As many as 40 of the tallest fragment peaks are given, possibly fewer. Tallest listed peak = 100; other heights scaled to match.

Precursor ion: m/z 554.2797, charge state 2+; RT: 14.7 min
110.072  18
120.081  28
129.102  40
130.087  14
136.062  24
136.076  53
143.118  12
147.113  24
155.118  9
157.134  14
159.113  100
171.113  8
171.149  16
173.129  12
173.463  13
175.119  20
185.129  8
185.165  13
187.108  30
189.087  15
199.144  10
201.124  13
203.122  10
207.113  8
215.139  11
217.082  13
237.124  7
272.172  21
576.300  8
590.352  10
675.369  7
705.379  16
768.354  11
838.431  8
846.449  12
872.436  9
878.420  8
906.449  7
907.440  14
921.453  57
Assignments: {"y1-H2O": 129.102, "y1-NH3": 130.087, "y1": 147.113, "a2": 159.113, "b2": 187.108, "y6": 590.352, "y7": 705.379, "y9": 921.453}
Candidate: SVSEDGSVLSK
Estimated confidence: very likely
Close rivals: none found
Mods: none; Monoisotopic mass: 1106.5455 Da; Precursor mass error: -0.6 ppm; Intensity explained: 40%; Backbone bonds with an ion: 4 of 10; Measured neutral mass: 1106.545 Da; Termini: one end was not made by the enzyme

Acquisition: Fecal and culture pellets lysed in SDS/DTT with sonication, TCA/acetone precipitation, urea resolubilisation, iodoacetamide alkylation, FASP trypsin digestion, desalting; spike-in mixes analysed by nanoLC-MS/MS (XSelect CSH C18) on Orbitrap Fusion in DDA mode. The sample: organism: mouse gut microbiome with Escherichia coli spike-in; material: feces peptides spiked with E. coli peptides; treatment: 13C-labeled E. coli peptide spike-in; dose: 2 atom% 13C. The digest was prepared with trypsin. Fragmentation was carried out by HCD, with Orbitrap Fusion as the instrument.